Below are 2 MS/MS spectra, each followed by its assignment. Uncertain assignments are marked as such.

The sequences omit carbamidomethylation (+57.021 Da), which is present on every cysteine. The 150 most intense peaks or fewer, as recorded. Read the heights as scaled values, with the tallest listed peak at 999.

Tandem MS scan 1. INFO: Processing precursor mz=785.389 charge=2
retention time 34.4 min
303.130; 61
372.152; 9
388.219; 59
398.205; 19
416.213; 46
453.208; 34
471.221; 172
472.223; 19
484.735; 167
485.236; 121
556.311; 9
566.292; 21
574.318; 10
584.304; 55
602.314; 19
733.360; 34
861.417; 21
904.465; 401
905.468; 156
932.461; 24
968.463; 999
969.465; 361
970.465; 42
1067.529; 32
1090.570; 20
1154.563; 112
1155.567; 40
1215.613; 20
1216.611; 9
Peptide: STGGISVP(+15.99)GPMGPSGPR - 25%; alternatively STGGISVPGPM(+15.99)GPSGPR - 5%
Positional isomers that this scan does not fully resolve.
Marked peaks (best match):
| m/z | ion |
|---|---|
| 303.13 | b4 |
| 388.22 | a5 |
| 398.21 | b5-18 |
| 416.21 | b5 |
| 484.74 | y10^2 |
| 485.24 | y10^2+i |
| 574.32 | a7 |
| 584.30 | b7-18 |
| 602.31 | b7 |
| 733.36 | y16-17^2 |
| 968.46 | y10 |
| 969.47 | y10+i |
| 970.47 | y10+2i |
| 1067.53 | y11 |

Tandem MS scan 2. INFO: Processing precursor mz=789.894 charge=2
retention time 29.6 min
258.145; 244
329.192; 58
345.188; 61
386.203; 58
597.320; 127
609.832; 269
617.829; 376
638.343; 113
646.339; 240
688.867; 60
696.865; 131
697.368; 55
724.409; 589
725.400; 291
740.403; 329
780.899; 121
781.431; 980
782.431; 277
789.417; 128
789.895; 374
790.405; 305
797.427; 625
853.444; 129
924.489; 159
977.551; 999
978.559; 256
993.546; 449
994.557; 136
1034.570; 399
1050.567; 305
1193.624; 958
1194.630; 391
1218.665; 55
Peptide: GETGP(+15.99)SGPVGPAGAVGPR - 20%; alternatively GETGPSGP(+15.99)VGPAGAVGPR - 10%
Positional isomers that this scan does not fully resolve.
Marked peaks (best match):
| m/z | ion |
|---|---|
| 329.19 | y3 |
| 617.83 | y14^2 |
| 646.34 | y15^2 |
| 696.87 | y16^2 |
| 697.37 | y16^2+i |
| 724.41 | y8 |
| 781.43 | y9 |
| 782.43 | y9+i |
| 789.90 | parent^2 |
| 977.55 | y11 |
| 978.56 | y11+i |
| 1034.57 | y12 |

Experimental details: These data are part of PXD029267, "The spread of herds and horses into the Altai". Sample conditions: organism: Homo sapiens; material: dental calculus (ancient). Enzyme: trypsin. The experiment used Q Exactive HF as its mass spectrometer.